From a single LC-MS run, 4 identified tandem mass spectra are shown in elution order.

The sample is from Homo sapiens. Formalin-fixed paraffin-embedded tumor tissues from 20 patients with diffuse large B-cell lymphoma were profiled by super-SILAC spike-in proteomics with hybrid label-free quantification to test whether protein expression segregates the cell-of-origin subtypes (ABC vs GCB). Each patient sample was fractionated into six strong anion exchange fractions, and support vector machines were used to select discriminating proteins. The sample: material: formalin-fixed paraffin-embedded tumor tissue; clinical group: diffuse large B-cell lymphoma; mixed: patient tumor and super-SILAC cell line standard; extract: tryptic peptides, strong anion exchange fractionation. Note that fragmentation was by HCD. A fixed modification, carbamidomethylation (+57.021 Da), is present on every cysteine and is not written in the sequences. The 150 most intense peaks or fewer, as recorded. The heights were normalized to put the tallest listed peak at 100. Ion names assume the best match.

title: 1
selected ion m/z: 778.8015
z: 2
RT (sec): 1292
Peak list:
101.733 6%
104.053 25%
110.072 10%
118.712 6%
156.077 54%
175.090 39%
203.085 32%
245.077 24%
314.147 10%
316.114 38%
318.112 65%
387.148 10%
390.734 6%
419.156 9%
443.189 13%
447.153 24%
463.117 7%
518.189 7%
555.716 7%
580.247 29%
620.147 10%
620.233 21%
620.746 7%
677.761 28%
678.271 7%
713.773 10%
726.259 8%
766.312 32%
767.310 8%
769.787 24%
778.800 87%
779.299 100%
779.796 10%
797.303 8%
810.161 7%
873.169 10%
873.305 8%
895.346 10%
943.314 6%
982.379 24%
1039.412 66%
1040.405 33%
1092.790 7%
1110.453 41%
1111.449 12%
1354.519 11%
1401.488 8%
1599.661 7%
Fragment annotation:
156.077 → y1 +H
314.147 → y3 +GT
443.189 → y4 +E
580.247 → y5 +H
766.312 → y7 +AD
895.346 → y8 +E
982.379 → y9 +S
1039.412 → y10 +G
1110.453 → y11 +A
555.716 → y11++
1354.519 → y13 +DE
677.761 → y13++
203.085 → b2 +MA
318.112 → b3 +D
447.153 → b4 +E
518.189 → b5 +A
175.090 → a2
769.787 → p-H2O++
778.800 → p++
245.077 → internal DE
316.114 → internal ADE
387.148 → internal ADEA
104.053 → M immonium
110.072 → H immonium
767.310 → y7 isotope
779.299 → p++ isotope
779.796 → p++ 2nd isotope
1111.449 → y11 isotope
Candidates, best first:
- MADEAGSEADHEGTH, probability 0.99
Modified residues: none | Formula: C60H89N19O28S | Calculated monoisotopic mass: 1555.5845 Da | Neutral mass: 1555.588 Da | Stretches of unproven order: M1-A2, A9-D10, G13-T14

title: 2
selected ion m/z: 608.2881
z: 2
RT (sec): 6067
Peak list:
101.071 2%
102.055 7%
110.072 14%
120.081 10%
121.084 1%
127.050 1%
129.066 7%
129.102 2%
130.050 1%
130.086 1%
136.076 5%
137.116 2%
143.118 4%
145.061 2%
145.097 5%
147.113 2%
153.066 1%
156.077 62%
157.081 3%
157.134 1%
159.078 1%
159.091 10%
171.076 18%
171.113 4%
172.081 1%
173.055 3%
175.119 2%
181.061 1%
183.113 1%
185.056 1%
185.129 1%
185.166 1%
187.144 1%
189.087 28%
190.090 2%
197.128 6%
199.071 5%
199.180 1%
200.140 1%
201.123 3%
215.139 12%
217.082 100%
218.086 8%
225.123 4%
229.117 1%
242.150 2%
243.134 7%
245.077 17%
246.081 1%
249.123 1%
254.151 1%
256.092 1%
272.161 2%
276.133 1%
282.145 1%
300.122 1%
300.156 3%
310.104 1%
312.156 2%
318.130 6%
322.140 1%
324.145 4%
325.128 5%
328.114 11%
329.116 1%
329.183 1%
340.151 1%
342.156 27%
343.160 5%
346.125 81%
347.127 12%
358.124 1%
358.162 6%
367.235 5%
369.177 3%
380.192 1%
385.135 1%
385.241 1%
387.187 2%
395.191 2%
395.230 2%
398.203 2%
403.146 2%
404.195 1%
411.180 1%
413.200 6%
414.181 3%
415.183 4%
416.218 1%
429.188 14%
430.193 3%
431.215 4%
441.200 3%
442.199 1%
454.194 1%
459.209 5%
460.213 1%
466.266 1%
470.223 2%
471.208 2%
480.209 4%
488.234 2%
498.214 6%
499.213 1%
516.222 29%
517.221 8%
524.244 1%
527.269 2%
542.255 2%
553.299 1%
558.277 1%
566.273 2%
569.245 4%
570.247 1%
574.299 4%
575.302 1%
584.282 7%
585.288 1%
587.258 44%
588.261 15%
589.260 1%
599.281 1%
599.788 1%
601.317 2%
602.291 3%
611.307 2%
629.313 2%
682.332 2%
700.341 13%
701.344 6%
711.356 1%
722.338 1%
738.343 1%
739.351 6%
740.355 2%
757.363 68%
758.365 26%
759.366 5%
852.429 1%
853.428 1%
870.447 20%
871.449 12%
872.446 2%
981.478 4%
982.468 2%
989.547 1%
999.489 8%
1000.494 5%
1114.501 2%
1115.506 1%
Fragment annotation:
156.077 → y1 +H
342.156 → y2 +W
429.188 → y3 +S
587.258 → y5 +AS
757.363 → y7 +GL
870.447 → y8 +L
999.489 → y9 +E
217.082 → b2 +TD
346.125 → b3 +E
459.209 → b4 +L
629.313 → b6 +GL
324.145 → y2-H2O
411.180 → y3-H2O
569.245 → y5-H2O
739.351 → y7-H2O
852.429 → y8-H2O
981.478 → y9-H2O
199.071 → b2-H2O
328.114 → b3-H2O
441.200 → b4-H2O
498.214 → b5-H2O
611.307 → b6-H2O
189.087 → a2
318.130 → a3
431.215 → a4
601.317 → a6
599.281 → p-H2O++
143.118 → internal LG-CO
157.134 → internal LA-CO
159.078 → internal AS
171.113 → internal LG
185.129 → internal LA
215.139 → internal EL-CO
225.123 → internal EL-H2O
242.150 → internal GLA
243.134 → internal EL
245.077 → internal DE
254.151 → internal LAS-H2O
272.161 → internal LAS
282.145 → internal ELG-H2O
300.156 → internal ELG
329.183 → internal GLAS
340.151 → internal DEL-H2O
358.162 → internal DEL
415.183 → internal DELG
102.055 → E immonium
110.072 → H immonium
159.091 → W immonium
157.081 → y1 isotope
190.090 → a2 isotope
218.086 → b2 isotope
246.081 → internal DE isotope
329.116 → b3-H2O isotope
343.160 → y2 isotope
347.127 → b3 isotope
430.193 → y3 isotope
442.199 → b4-H2O isotope
460.213 → b4 isotope
499.213 → b5-H2O isotope
570.247 → y5-H2O isotope
588.261 → y5 isotope
589.260 → y5 2nd isotope
599.788 → p-H2O++ isotope
740.355 → y7-H2O isotope
758.365 → y7 isotope
759.366 → y7 2nd isotope
853.428 → y8-H2O isotope
871.449 → y8 isotope
872.446 → y8 2nd isotope
1000.494 → y9 isotope
Candidates, best first:
- TDELGLASSWH, probability 0.99
Modified residues: none | Formula: C53H78N14O19 | Calculated monoisotopic mass: 1214.5568 Da | Neutral mass: 1214.562 Da | Stretches of unproven order: T1-D2, G5-L6, A7-S8

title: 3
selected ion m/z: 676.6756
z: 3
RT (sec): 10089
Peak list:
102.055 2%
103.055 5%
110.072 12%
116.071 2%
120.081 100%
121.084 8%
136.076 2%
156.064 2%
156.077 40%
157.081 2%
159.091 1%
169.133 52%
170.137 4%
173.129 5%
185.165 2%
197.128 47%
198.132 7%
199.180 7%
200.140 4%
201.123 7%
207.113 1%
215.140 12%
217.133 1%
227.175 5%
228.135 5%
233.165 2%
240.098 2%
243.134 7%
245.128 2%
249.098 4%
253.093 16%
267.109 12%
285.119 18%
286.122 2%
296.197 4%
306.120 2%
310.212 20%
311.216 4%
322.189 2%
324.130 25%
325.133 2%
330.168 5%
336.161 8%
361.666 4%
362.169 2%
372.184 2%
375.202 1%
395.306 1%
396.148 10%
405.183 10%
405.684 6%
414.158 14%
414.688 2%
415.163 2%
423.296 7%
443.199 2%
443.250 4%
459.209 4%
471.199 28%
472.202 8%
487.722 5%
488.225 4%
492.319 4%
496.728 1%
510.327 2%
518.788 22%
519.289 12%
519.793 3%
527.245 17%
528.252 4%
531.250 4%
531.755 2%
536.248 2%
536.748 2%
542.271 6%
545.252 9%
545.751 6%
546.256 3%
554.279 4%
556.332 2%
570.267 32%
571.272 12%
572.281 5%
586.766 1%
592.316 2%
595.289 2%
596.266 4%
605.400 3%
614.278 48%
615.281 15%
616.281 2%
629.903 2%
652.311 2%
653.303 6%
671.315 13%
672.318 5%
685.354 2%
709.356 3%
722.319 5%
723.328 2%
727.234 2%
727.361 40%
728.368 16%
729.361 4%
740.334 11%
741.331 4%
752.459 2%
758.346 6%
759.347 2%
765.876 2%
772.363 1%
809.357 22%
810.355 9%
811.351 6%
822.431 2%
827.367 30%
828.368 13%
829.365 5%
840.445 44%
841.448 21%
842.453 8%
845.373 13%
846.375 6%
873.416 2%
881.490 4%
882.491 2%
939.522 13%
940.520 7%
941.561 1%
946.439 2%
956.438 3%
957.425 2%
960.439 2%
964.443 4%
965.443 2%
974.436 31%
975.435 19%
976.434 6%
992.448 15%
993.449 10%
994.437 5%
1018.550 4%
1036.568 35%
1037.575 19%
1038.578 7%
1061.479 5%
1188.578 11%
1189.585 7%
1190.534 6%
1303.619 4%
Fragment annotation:
156.077 → y1 +H
285.119 → y2 +E
414.158 → y3 +E
527.245 → y4 +I
614.278 → y5 +S
727.361 → y6 +L
840.445 → y7 +I
939.522 → y8 +V
1036.568 → y9 +P
518.788 → y9++
592.316 → y10++ +F
253.093 → b2 +DH
324.130 → b3 +A
471.199 → b4 +F
570.267 → b5 +V
671.315 → b6 +T
336.161 → b6++
758.346 → b7 +S
845.373 → b8 +S
992.448 → b9 +F
496.728 → b9++
545.252 → b10++ +P
1188.578 → b11 +V
267.109 → y2-H2O
396.148 → y3-H2O
596.266 → y5-H2O
709.356 → y6-H2O
822.431 → y7-H2O
1018.550 → y9-H2O
306.120 → b3-H2O
653.303 → b6-H2O
740.334 → b7-H2O
827.367 → b8-H2O
974.436 → b9-H2O
487.722 → b9-H2O++
536.248 → b10-H2O++
542.271 → a5
169.133 → internal PV-CO
173.129 → internal VT-CO
197.128 → internal PV
199.180 → internal IL-CO
201.123 → internal VT
215.140 → internal IE-CO
217.133 → internal FP-CO
227.175 → internal IL
243.134 → internal IE
245.128 → internal FP
310.212 → internal PVI
330.168 → internal SIE
423.296 → internal PVIL
443.250 → internal LSIE
459.209 → internal SIEE
510.327 → internal PVILS
102.055 → E immonium
110.072 → H immonium
120.081 → F immonium
121.084 → F immonium isotope
157.081 → y1 isotope
170.137 → internal PV-CO isotope
198.132 → internal PV isotope
286.122 → y2 isotope
311.216 → internal PVI isotope
325.133 → b3 isotope
415.163 → y3 isotope
472.202 → b4 isotope
488.225 → b9-H2O++ isotope
519.289 → y9++ isotope
519.793 → y9++ 2nd isotope
528.252 → y4 isotope
536.748 → b10-H2O++ isotope
545.751 → b10++ isotope
546.256 → b10++ 2nd isotope
571.272 → b5 isotope
615.281 → y5 isotope
616.281 → y5 2nd isotope
672.318 → b6 isotope
728.368 → y6 isotope
741.331 → b7-H2O isotope
759.347 → b7 isotope
828.368 → b8-H2O isotope
829.365 → b8-H2O 2nd isotope
841.448 → y7 isotope
842.453 → y7 2nd isotope
846.375 → b8 isotope
940.520 → y8 isotope
975.435 → b9-H2O isotope
976.434 → b9-H2O 2nd isotope
993.449 → b9 isotope
1037.575 → y9 isotope
1038.578 → y9 2nd isotope
1189.585 → b11 isotope
Candidates, best first:
- DHAFVTSSFPVILSIEEH, probability 0.99
Modified residues: none | Formula: C93H138N22O29 | Calculated monoisotopic mass: 2027.0000 Da | Neutral mass: 2027.005 Da | Stretches of unproven order: D1-H2

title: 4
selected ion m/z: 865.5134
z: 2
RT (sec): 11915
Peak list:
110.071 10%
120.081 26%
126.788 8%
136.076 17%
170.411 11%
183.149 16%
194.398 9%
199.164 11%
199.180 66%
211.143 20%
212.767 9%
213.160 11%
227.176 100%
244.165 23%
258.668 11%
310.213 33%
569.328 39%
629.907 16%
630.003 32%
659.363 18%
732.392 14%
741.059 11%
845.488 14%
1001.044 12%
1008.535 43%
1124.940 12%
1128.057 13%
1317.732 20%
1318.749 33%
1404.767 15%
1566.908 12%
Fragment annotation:
244.165 → y2 +PK
569.328 → y5 +PDI
732.392 → y6 +Y
845.488 → y7 +L
1008.535 → y8 +Y
1317.732 → y11 +PLV
659.363 → y11++
1404.767 → y12 +S
227.176 → b2 +IL
199.180 → a2
183.149 → internal PL-CO
211.143 → internal PL
213.160 → internal LV
310.213 → internal PLV
136.076 → Y immonium
Candidates, best first:
- ILVSPLVYLYPDIPK, probability 0.99
Modified residues: none | Formula: C86H136N16O21 | Calculated monoisotopic mass: 1729.0066 Da | Neutral mass: 1729.012 Da | Stretches of unproven order: P5-V7, P11-I13, P14-K15